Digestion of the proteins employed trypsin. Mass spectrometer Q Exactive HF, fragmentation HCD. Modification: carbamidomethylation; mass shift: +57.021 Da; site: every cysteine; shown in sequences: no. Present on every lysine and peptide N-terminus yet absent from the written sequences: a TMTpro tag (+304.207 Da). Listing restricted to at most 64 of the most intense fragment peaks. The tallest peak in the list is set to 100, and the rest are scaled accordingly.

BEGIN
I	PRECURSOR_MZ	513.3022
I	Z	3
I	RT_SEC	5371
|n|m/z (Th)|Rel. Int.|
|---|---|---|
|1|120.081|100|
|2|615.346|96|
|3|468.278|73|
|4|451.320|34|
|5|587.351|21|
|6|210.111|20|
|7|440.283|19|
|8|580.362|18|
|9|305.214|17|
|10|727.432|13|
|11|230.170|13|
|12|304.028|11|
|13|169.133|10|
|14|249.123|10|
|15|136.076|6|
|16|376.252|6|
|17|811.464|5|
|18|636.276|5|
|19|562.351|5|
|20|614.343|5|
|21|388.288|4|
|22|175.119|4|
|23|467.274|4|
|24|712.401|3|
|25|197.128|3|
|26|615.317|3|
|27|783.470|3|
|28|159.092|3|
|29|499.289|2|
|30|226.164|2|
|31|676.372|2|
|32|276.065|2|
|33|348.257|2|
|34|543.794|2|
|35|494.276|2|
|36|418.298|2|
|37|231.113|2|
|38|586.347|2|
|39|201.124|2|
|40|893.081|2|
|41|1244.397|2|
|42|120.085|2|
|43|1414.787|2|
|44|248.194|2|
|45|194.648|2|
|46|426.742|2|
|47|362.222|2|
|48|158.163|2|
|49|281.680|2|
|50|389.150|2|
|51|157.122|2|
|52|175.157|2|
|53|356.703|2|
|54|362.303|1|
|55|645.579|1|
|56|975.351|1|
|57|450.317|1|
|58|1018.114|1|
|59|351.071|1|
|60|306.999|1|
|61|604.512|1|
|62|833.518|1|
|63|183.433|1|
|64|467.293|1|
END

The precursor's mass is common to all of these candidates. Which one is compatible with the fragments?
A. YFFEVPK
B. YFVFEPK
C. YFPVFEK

Candidate C.

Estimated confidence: firm
Fragment ions: {"imm F": 120.081, "b2": 615.346, "b1": 468.278, "y1": 451.320, "a2": 587.351, "a1": 440.283, "y2": 580.362, "cleaved tag": 305.214, "y3": 727.432, "int PV-28": 169.133, "imm Y": 136.076, "b4": 811.464, "y2-18": 562.351, "b3": 712.401, "int PV": 197.128, "a4": 783.470, "y1^2": 226.164, "y2-18^2": 281.680}